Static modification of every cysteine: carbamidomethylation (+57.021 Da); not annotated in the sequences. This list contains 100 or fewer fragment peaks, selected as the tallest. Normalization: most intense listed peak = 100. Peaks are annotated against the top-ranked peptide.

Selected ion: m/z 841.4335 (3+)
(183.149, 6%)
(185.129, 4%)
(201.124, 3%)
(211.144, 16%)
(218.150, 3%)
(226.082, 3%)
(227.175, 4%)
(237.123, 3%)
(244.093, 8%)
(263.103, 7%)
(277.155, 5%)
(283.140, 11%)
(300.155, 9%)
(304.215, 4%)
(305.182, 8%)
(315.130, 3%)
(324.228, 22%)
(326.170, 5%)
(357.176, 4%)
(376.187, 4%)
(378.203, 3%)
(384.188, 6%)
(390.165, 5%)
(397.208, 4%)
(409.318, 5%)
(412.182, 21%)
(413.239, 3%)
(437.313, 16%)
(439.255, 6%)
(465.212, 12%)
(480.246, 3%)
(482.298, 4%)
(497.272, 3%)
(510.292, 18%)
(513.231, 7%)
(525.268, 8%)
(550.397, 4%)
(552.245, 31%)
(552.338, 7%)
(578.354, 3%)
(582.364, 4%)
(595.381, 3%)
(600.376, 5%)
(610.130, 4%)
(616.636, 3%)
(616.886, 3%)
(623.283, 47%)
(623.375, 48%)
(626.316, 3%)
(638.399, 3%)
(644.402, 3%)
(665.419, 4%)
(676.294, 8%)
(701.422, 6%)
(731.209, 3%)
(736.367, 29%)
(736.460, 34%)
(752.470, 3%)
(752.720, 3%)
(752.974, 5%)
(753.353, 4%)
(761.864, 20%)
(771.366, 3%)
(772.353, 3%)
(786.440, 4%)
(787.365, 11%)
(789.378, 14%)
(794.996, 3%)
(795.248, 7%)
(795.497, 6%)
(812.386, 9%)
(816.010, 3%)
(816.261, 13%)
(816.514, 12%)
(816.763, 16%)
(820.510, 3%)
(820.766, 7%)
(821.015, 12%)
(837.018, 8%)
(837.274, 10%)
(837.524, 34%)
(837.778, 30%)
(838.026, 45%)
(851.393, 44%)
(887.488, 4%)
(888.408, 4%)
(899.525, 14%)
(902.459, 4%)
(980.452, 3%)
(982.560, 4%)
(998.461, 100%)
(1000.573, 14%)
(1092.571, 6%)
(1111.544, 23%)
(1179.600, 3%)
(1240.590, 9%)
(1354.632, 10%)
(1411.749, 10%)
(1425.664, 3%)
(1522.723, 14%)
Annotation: [(218.150, "y2"), (305.182, "y3"), (465.212, "y4"), (552.245, "y5"), (623.283, "y6"), (736.367, "y7"), (851.393, "y8"), (998.461, "y9"), (1111.544, "y10"), (1240.590, "y11"), (1354.632, "y12"), (1425.664, "y13"), (1522.723, "y14"), (761.864, "y14^2+"), (812.386, "y15^2+"), (185.129, "b2"), (300.155, "b3"), (397.208, "b4"), (510.292, "b5"), (623.375, "b6"), (736.460, "b7"), (899.525, "b8"), (1000.573, "b9"), (1411.749, "b13"), (201.124, "y2-NH3"), (980.452, "y9-H2O"), (753.353, "y14-NH3^2+"), (982.560, "b9-H2O"), (482.298, "a5"), (595.381, "a6"), (183.149, "internal PL-CO"), (211.144, "internal PL"), (226.082, "internal NE-H2O"), (227.175, "internal LL"), (244.093, "internal NE"), (263.103, "internal FD"), (277.155, "internal IY"), (283.140, "internal PAN"), (315.130, "internal ANE"), (324.228, "internal PLL"), (326.170, "internal DPL"), (357.176, "internal NEI"), (376.187, "internal IFD"), (378.203, "internal IYT"), (384.188, "internal TPAN"), (412.182, "internal PANE"), (437.313, "internal PLLI"), (439.255, "internal DPLL"), (525.268, "internal PANEI"), (600.376, "internal PLLIY"), (701.422, "internal PLLIYT")]
Peptide call: LADPLLIYTPANEIFDIASCSAK
Confidence: 0.99
Modifications: only the fixed ones | Molecular formula: C114H180N26O36S | Precursor error: +0.5 ppm | Bond coverage: 20 of 22 | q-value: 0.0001 | Source protein: Sll1785 protein (sll1785, P73600) | Residues: 46-68 | Taxon: Synechocystis sp. | Precursor neutral mass: 2521.279 Da

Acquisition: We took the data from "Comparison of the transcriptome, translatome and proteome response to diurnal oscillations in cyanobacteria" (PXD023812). Species sampled: Synechocystis sp. PCC 6803 substr. GT-I. The digestion used trypsin. Fragment spectra were generated by HCD and measured on Q Exactive HF.